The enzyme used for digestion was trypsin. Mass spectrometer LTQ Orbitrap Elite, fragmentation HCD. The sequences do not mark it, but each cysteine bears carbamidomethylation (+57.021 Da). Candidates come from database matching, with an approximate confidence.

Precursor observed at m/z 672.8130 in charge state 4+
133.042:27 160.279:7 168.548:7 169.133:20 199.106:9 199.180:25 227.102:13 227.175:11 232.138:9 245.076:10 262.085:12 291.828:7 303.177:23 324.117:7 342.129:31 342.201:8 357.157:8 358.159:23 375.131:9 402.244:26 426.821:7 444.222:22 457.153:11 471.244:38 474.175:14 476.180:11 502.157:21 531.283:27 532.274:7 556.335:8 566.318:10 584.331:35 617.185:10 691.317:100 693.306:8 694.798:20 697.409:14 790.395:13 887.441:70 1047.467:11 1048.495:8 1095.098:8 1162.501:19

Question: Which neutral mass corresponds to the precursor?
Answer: Mass (neutral) 2687.223 Da, computed as (m/z − 1.00728) × 4.

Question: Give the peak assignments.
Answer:
m/z 232.14: y2 +GR
m/z 303.18: y3 +A
m/z 402.24: y4 +V
m/z 531.28: y5 +E
m/z 691.32: y6 +C
m/z 790.40: y7 +V
m/z 887.44: y8 +P
m/z 444.22: y8 2+
m/z 1047.47: y9 +C
m/z 1162.50: y10 +D
m/z 694.80: y12 2+ +PE
m/z 227.18: b2 +IL
m/z 342.20: b3 +D
m/z 471.24: b4 +E
m/z 584.33: b5 +L
m/z 697.41: b6 +L
m/z 566.32: b5-H2O
m/z 199.18: a2
m/z 556.34: a5
m/z 199.11: internal PE-CO
m/z 227.10: internal PE
m/z 245.08: internal DE
m/z 262.09: internal TC
m/z 324.12: internal DPE-H2O
m/z 342.13: internal DPE
m/z 357.16: internal CPV
m/z 358.16: internal LDE
m/z 375.13: internal CVD
m/z 457.15: internal DPED
m/z 476.18: internal TCVD
m/z 502.16: internal PEDC
m/z 133.04: C(cam) immonium

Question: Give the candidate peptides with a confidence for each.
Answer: ILDELLQTCVDPEDCPVCEVAGR (99%)

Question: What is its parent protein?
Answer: von Willebrand factor (VWF, P04275), residues 1182 to 1204.

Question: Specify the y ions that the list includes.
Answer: y2, y3, y4, y5, y6, y7, y8, y9, y10 and y12.